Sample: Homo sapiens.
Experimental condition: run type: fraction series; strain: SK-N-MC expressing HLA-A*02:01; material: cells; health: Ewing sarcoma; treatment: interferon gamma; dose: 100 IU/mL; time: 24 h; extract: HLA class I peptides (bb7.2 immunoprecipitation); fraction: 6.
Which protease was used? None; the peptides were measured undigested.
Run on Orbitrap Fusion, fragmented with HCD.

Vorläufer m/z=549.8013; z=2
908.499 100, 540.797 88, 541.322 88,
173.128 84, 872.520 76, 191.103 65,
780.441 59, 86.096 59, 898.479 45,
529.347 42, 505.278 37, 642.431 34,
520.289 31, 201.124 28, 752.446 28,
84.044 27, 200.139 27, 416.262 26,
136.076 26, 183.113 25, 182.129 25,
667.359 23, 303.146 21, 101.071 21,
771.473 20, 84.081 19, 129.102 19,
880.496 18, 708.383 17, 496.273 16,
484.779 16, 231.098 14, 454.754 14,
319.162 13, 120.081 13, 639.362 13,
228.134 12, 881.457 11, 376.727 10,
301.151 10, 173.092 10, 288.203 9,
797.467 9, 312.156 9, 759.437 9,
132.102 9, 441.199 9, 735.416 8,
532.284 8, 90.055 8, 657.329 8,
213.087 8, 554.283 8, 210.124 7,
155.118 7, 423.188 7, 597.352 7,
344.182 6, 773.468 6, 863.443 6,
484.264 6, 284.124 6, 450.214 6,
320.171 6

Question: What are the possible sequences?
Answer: SLYRFLQTA
Probability: 0.99

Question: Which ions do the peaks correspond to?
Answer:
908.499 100 [b7], 540.797 88 [prec-H2O^2], 541.322 88 [unassigned],
173.128 84 [a2], 872.520 76 [unassigned], 191.103 65 [y2],
780.441 59 [b6], 86.096 59 [immonium L/I], 898.479 45 [y7],
529.347 42 [unassigned], 505.278 37 [b8^2], 642.431 34 [unassigned],
520.289 31 [b4], 201.124 28 [b2], 752.446 28 [a6],
84.044 27 [immonium Q-NH3], 200.139 27 [unassigned], 416.262 26 [unassigned],
136.076 26 [immonium Y], 183.113 25 [b2-H2O], 182.129 25 [unassigned],
667.359 23 [b5], 303.146 21 [unassigned], 101.071 21 [immonium Q],
771.473 20 [unassigned], 84.081 19 [unassigned], 129.102 19 [unassigned],
880.496 18 [unassigned], 708.383 17 [unassigned], 496.273 16 [b8-H2O^2],
484.779 16 [unassigned], 231.098 14 [unassigned], 454.754 14 [b7^2],
319.162 13 [y3], 120.081 13 [immonium F], 639.362 13 [a5],
228.134 12 [unassigned], 881.457 11 [y7-NH3], 376.727 10 [unassigned],
301.151 10 [y3-H2O], 173.092 10 [y2-H2O], 288.203 9 [unassigned],
797.467 9 [unassigned], 312.156 9 [unassigned], 759.437 9 [unassigned],
132.102 9 [unassigned], 441.199 9 [unassigned], 735.416 8 [y6],
532.284 8 [unassigned], 90.055 8 [y1], 657.329 8 [unassigned],
213.087 8 [unassigned], 554.283 8 [unassigned], 210.124 7 [unassigned],
155.118 7 [unassigned], 423.188 7 [unassigned], 597.352 7 [unassigned],
344.182 6 [unassigned], 773.468 6 [unassigned], 863.443 6 [unassigned],
484.264 6 [unassigned], 284.124 6 [unassigned], 450.214 6 [unassigned],
320.171 6 [int YR]

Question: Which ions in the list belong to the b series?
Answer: b2, b4, b5, b6, b7 and b8.